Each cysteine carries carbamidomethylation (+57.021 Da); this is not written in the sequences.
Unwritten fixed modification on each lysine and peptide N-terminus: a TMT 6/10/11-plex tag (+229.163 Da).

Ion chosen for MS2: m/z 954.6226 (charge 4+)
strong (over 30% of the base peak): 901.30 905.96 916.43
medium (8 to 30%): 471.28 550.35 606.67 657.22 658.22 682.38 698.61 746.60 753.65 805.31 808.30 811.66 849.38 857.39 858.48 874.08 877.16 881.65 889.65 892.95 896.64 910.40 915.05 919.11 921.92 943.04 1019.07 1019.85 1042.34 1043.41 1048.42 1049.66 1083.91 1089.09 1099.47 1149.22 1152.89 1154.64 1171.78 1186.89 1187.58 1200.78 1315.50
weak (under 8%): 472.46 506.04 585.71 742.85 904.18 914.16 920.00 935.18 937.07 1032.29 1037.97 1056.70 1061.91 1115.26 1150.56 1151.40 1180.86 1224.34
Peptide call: LQPPS(+79.97)PLGPEGS(+79.97)VEESEAEAS(+79.97)GEEEEGDGT(+79.97)PR
How sure: 0.30
Alternative assignments: LQPPS(+79.97)PLGPEGS(+79.97)VEES(+79.97)EAEASGEEEEGDGT(+79.97)PR, probability 0.30; LQPPS(+79.97)PLGPEGSVEES(+79.97)EAEAS(+79.97)GEEEEGDGT(+79.97)PR, probability 0.20
Same sequence; the site is what is uncertain.
Interpreted peaks for the first candidate: 1048.42: b_18-H3PO4 2+, 471.28: b_2, 1042.34: b_7, 682.38: y_6, 550.35: b_3-H2O or b_8 2+, 1099.47: b_8, 1043.41: b_7 isotope, 472.46: b_2 isotope, 1061.91: b_17 2+

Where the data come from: This sample is of Homo sapiens origin. Conditions of this sample: strain: HEK293T; material: cells; extract: phosphopeptide enrichment (Fe-NTA); fraction: 2. Digestion of the proteins employed trypsin. How were the spectra acquired? On Orbitrap Fusion Lumos, using CID. Fragment m/z values are accurate only to about 0.5.